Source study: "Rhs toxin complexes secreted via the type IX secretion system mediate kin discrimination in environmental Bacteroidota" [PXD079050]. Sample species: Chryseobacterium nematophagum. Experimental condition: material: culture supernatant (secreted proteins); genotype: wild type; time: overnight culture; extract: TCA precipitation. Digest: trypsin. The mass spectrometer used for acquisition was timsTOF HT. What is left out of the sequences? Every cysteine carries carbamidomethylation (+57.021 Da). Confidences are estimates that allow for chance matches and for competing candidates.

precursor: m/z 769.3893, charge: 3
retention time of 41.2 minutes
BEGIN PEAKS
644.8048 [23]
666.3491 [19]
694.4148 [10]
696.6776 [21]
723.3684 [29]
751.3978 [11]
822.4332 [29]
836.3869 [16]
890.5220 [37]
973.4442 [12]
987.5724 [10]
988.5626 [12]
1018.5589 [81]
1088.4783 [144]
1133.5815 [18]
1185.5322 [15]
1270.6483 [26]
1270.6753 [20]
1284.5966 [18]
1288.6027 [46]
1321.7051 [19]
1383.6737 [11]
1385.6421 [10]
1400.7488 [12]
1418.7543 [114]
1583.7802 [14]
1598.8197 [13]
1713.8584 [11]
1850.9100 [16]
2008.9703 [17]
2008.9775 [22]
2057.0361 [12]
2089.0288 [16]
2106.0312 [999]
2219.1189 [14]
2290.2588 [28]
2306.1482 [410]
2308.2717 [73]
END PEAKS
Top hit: SIPGTHDSGALHDPVVGPSYTAK, 99%
PTMs: none; Chemical formula: C101H156N28O34; Precursor error: +5.3 ppm; Matched intensity: 74%; Cleavages seen: 14 of 22; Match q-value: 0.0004
Peak assignments: {"644.8048": "b13^2", "666.3491": "y6", "723.3684": "y7", "822.4332": "y8", "1018.5589": "y10", "1133.5815": "y11", "1270.6483": "y12", "1288.6027": "b13", "1385.6421": "b14", "1583.7802": "b16", "1598.8197": "y16", "1713.8584": "y17", "1850.9100": "y18", "2008.9703": "y20", "2089.0288": "b21", "2106.0312": "y21", "2219.1189": "y22", "2306.1482": "parent"}